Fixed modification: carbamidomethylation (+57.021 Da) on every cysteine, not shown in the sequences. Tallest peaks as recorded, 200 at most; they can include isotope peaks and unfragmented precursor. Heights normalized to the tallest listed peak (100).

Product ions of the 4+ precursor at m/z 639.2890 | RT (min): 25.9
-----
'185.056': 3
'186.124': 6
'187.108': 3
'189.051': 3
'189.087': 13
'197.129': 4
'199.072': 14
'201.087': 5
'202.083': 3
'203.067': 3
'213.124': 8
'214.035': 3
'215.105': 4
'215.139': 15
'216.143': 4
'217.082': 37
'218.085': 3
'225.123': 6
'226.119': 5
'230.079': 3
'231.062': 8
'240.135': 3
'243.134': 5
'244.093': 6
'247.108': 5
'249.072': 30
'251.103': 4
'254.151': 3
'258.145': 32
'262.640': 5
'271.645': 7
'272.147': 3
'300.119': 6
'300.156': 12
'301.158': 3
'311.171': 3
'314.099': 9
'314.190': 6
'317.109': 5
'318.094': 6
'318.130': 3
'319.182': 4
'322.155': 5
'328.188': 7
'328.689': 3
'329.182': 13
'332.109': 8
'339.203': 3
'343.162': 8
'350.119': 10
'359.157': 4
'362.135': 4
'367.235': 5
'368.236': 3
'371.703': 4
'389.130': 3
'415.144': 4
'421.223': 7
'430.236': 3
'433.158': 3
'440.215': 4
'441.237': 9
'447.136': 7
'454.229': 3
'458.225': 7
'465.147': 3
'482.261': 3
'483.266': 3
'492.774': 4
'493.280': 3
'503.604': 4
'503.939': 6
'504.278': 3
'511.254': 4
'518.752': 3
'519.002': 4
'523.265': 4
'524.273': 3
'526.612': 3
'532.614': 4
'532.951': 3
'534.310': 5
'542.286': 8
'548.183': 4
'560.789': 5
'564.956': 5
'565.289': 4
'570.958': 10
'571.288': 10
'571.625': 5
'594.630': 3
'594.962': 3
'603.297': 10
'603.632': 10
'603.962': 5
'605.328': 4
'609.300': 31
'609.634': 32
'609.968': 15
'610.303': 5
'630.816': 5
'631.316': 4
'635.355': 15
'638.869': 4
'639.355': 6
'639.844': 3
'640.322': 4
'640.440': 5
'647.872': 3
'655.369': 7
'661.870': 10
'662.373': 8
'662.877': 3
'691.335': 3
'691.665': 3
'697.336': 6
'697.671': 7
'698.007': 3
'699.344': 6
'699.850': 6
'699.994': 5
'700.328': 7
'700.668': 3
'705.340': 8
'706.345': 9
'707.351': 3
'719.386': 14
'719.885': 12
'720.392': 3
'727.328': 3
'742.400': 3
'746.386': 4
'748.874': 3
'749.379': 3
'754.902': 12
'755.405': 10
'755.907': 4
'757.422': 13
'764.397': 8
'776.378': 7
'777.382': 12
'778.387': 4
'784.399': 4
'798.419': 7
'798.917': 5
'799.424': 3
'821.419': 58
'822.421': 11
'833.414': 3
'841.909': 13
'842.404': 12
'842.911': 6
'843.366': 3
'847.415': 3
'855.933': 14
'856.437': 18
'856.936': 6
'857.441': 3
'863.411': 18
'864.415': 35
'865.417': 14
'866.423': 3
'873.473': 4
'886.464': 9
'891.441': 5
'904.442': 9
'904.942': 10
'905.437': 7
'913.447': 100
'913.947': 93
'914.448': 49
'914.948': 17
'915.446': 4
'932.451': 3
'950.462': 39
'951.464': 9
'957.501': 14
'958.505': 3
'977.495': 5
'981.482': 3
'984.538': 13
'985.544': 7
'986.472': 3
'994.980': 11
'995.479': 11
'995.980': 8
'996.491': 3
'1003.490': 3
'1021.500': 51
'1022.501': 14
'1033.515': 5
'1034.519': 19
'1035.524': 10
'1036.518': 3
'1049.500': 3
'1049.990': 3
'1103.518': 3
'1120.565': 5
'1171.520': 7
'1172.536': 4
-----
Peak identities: 249.072 y2+, 350.119 y3+, 465.147 y4+, 441.237 b3+, 542.286 b4+, 271.645 b4++, 655.369 b5+, 328.188 b5++, 742.400 b6+, 371.703 b6++, 856.437 b8+, 984.538 b9+, 492.774 b9++, 605.328 b11++, 661.870 b12++, 719.386 b13++, 754.902 b14++, 503.604 b14+++, 798.419 b15++, 532.614 b15+++, 855.933 b16++, 570.958 b16+++, 913.447 b17++, 609.300 b17+++, 994.980 b18++, 697.336 b19+++, 231.062 y2-H2O+, 332.109 y3-H2O+, 447.136 y4-H2O+, 548.183 y5-H2O+, 262.640 b4-H2O++, 319.182 b5-H2O++, 746.386 b14-NH3++, 847.415 b16-NH3++, 904.442 b17-H2O++, 986.472 b18-NH3++, 202.083 internal-SGG, 300.119 internal-TDT-H2O, 300.156 internal-IDA, 318.094 internal-SDD, 318.130 internal-TDT, 339.203 internal-PQI, 389.130 internal-DASD, 433.158 internal-TDTD, 454.229 internal-PQID, 272.147 b4++ 13C, 301.158 internal-IDA 13C, 328.689 b5++ 13C, 493.280 b9++ 13C, 503.939 b14+++ 13C, 504.278 b14+++ 13C2, 532.951 b15+++ 13C, 571.288 b16+++ 13C, 571.625 b16+++ 13C2, 609.634 b17+++ 13C, 609.968 b17+++ 13C2, 610.303 b17+++ 13C3, 662.373 b12++ 13C, 662.877 b12++ 13C2, 697.671 b19+++ 13C, 698.007 b19+++ 13C2, 719.885 b13++ 13C, 720.392 b13++ 13C2, 755.405 b14++ 13C, 755.907 b14++ 13C2, 798.917 b15++ 13C, 799.424 b15++ 13C2, 857.441 b8+ 13C, 904.942 b17-H2O++ 13C, 905.437 b17-H2O++ 13C2, 913.947 b17++ 13C, 914.448 b17++ 13C2, 914.948 b17++ 13C3, 985.544 b9+ 13C, 995.479 b18++ 13C, 995.980 b18++ 13C2, 996.491 b18++ 13C3
Candidates, best first:
1. RFHTLSGGKPQIDASDDYTDTDD (very high)
Precursor error: +0.5 ppm | Bonds covered: 17 of 22 | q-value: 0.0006 | Order taken from the database: R1-H3, P10-Q11
Probable second peptide in the scan: SAVAEGETLVM(+15.99)R (2+, m/z 639.82): 258.145 b3+, 322.155 y2+, 329.182 b4+, 421.223 y3+, 458.225 b5+, 534.310 y4+, 635.355 y5+, 764.397 y6+, 821.419 y7+, 950.462 y8+, 957.501 b10+, 1021.500 y9+, 1120.565 y10+

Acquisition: Sample source (organism): Photorhabdus laumondii. The study examines how the Hfq-dependent small RNA ArcZ controls specialized metabolite production in entomopathogenic bacteria by base-pairing with the mRNA of the repressor HexA. Label-free proteomics of bacterial cell pellets was used alongside transcriptomics to describe the regulon. Proteolysis was carried out with trypsin. Instrument | Q Exactive.